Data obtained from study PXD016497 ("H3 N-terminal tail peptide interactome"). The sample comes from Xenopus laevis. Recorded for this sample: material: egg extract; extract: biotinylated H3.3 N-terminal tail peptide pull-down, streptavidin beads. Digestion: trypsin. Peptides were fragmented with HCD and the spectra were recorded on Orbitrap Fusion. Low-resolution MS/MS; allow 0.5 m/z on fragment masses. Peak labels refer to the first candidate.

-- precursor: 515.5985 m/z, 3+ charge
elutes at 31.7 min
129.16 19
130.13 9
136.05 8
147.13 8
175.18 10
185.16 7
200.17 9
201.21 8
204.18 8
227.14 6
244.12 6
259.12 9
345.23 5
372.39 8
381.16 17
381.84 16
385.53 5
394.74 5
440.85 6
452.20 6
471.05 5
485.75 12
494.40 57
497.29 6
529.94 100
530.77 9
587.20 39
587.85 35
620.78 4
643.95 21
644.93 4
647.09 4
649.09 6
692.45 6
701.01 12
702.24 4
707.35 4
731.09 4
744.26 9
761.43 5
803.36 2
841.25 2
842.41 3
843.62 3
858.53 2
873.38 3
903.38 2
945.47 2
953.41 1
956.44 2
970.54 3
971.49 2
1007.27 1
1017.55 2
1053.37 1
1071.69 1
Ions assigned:
175.18: y1 +R
345.23: y3 +LG
761.43: y6 +PYR
381.16: y6++
494.40: y8++ +PE
529.94: y9++ +A
587.20: y10++ +D
643.95: y11++ +L
701.01: y12++ +N
744.26: y13++ +S
259.12: b3 +GSN
372.39: b4 +L
970.54: y8-NH3
485.75: y8-H2O++ or y8-NH3++
136.05: immonium Y
971.49: y8-NH3 13C
Candidates, best first:
#1 GSNLDAPEPYRLGR	0.99
PTMs: none; Formula: C66H105N21O22; Mass error: -0.4 ppm; Cleavages seen: 9 of 13; Stretches of unproven order: P7-E8, P9-R11, L12-G13